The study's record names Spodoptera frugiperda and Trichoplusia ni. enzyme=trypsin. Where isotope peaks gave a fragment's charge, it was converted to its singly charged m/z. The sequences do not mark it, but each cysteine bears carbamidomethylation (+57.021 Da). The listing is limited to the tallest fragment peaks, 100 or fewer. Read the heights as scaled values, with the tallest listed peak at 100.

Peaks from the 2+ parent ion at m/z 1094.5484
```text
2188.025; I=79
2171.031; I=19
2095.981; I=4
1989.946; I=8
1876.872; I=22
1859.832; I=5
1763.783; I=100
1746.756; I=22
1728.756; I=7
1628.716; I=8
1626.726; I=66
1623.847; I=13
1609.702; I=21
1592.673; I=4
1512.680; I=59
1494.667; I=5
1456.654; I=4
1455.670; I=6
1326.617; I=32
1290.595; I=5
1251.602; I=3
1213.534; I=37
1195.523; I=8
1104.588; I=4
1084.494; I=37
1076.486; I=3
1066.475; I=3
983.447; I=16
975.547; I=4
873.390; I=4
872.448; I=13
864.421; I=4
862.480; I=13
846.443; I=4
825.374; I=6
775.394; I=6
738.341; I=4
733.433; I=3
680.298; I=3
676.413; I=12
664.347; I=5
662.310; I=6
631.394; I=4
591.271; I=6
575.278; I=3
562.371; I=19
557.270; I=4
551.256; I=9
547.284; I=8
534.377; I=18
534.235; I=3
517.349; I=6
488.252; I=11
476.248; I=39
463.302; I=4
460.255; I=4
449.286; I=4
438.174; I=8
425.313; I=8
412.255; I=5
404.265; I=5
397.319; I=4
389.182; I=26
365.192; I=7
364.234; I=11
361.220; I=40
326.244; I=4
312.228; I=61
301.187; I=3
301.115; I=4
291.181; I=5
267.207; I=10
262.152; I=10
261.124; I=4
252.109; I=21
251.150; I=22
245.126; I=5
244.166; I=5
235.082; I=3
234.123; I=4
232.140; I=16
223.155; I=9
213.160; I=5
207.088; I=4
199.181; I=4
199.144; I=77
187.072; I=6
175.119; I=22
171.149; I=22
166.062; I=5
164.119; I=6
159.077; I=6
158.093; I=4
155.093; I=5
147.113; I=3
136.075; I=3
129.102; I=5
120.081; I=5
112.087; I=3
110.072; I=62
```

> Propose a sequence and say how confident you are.
VVILHNGEIETTGSFDDVSR
Assignment confidence: 0.99
Also possible: n/a

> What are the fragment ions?
1763.783 y(16) | 199.144 b(2) | 1626.726 y(15) | 110.072 H immonium | 312.228 b(3) | 1512.680 y(14) | 361.220 y(3) | 476.248 y(4) | 1084.494 y(10) | 1213.534 y(11) | 1326.617 y(12) | 251.150 int(LH) | 1746.756 y(16)-NH3 | 1876.872 y(17) | 171.149 a(2) | 175.119 y(1) | 1609.702 y(15)-NH3 | 252.109 int(HN) | 562.371 b(5) | 534.377 a(5) | 983.447 y(9) | 862.480 b(8) | 676.413 b(6) | 364.234 int(ILH) | 262.152 y(2) | 223.155 int(LH-CO) | 1195.523 y(11)-H2O | 438.174 int(HNGE) | 1989.946 y(18) | 425.313 b(4) | 365.192 int(LHN) | 187.072 int(GE) | 159.077 int(TG) | 825.374 y(7) | 1455.670 y(13) | 591.271 y(5) | 1494.667 y(14)-H2O | 1859.832 y(17)-NH3 | 245.126 y(2)-NH3 | 213.160 int(VI) | 120.081 F immonium | 873.390 y(16)-H2O^2 | 158.093 y(1)-NH3 | 738.341 y(6) | 397.319 a(4) | 326.244 int(VIL) | 301.115 int(NGE) | 463.302 int(VILH) | 1066.475 y(10)-H2O | 733.433 b(7) | 534.235 y(10)-NH3^2 | 112.087 R-NH3 immonium

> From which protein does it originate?
ATP-binding cassette sub-family C member 4 (LOC118262414, A0A9R0CUC7, Spodoptera frugiperda), residues 618 to 637 (not unique: other genes encoding it, 1).

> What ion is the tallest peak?
mz=1763.783; ion=y(16); description=the last 16 residues (HNGEIETTGSFDDVSR), charge 1+

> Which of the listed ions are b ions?
b2, b3, b4, b5, b6, b7 and b8.